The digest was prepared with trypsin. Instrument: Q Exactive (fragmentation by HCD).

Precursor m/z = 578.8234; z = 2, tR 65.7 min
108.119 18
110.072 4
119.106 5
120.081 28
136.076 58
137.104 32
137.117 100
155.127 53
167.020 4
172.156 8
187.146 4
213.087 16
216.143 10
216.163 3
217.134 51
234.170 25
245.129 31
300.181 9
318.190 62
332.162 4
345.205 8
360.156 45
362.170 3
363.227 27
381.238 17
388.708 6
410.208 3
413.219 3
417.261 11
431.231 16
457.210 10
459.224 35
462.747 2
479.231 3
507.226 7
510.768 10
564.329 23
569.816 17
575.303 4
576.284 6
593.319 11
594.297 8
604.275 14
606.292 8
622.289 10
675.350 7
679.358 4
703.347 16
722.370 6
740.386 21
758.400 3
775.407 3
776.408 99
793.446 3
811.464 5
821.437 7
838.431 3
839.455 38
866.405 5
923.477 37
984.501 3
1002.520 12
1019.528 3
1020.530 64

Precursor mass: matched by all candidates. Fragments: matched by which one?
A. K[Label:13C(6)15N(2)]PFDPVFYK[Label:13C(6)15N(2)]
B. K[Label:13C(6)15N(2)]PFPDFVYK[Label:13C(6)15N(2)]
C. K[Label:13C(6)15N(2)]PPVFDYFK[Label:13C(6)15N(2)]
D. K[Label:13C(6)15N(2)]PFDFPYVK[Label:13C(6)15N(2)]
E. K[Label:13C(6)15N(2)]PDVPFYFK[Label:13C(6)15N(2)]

K[Label:13C(6)15N(2)]PFPDFVYK[Label:13C(6)15N(2)], labeled B. Compare the matched b and y ions: 13 for A, 16 for B, 6 for C, 11 for D and 6 for E.

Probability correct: 99%
Ion assignments: 155.13 y1 | 318.19 y2 | 417.26 y3 | 564.33 y4 | 679.36 y5 | 776.41 y6 | 388.71 y6 2+ | 923.48 y7 | 1020.53 y8 | 510.77 y8 2+ | 234.17 b2 | 381.24 b3 | 593.32 b5 | 740.39 b6 | 839.46 b7 | 1002.52 b8 | 137.12 y1-H2O | 300.18 y2-H2O | 758.40 y6-H2O | 363.23 b3-H2O | 575.30 b5-H2O | 722.37 b6-H2O | 984.50 b8-H2O | 811.46 a7 | 569.82 precursor-H2O 2+ | 213.09 PD internal | 217.13 PF-CO internal | 245.13 PF internal | 360.16 FPD internal | 362.17 DFV internal | 410.21 FVY internal | 457.21 PFPD internal | 459.22 PDFV internal | 507.23 FPDF internal | 604.28 PFPDF internal | 622.29 PDFVY internal | 703.35 PFPDFV internal | 120.08 imm F | 136.08 imm Y